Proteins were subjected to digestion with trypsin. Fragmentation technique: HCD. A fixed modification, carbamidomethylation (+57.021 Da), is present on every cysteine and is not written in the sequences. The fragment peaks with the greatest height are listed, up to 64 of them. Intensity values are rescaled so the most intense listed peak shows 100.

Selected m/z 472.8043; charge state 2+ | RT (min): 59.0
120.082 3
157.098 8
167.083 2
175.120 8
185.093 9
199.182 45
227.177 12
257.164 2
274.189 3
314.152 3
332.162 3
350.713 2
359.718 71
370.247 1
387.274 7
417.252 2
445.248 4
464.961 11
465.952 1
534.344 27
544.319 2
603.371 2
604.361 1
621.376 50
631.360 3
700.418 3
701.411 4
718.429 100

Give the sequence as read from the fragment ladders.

With a charge of 2+, the precursor at m/z 472.8043 amounts to 943.594 Da as a neutral molecule.

Reading the y ions from the C-terminus, with water plus a proton (19.018) as the start:
y1 175.120: +156.102 = R
y2 274.189: +99.069 = V
y3 387.274: +113.085 = L/I
y4 534.344: +147.070 = F
y5 621.376: +87.032 = S
y6 718.429: +97.053 = P
What is left from the last y ion to MH+: 226.17 = tentatively L/I + L/I

Partial sequence: <gap 226.17>PSFLVR. L stands for leucine or isoleucine, which have the same mass.

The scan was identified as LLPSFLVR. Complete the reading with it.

LL weighs 226.168, for the gap of 226.17.
The peptide's calculated mass is 943.585 Da.

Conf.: confident
What each peak is:
m/z 175.12: y1
m/z 274.19: y2
m/z 387.27: y3
m/z 534.34: y4
m/z 621.38: y5
m/z 718.43: y6
m/z 359.72: y6^2
m/z 227.18: b2
m/z 257.16: y2-NH3
m/z 370.25: y3-NH3
m/z 603.37: y5-H2O
m/z 700.42: y6-H2O
m/z 350.71: y6-H2O^2
m/z 199.18: a2
m/z 157.10: internal PS-CO
m/z 167.08: internal PS-H2O
m/z 185.09: internal PS
m/z 314.15: internal PSF-H2O
m/z 332.16: internal PSF
m/z 445.25: internal LPSF
m/z 544.32: internal PSFLV
m/z 120.08: immonium F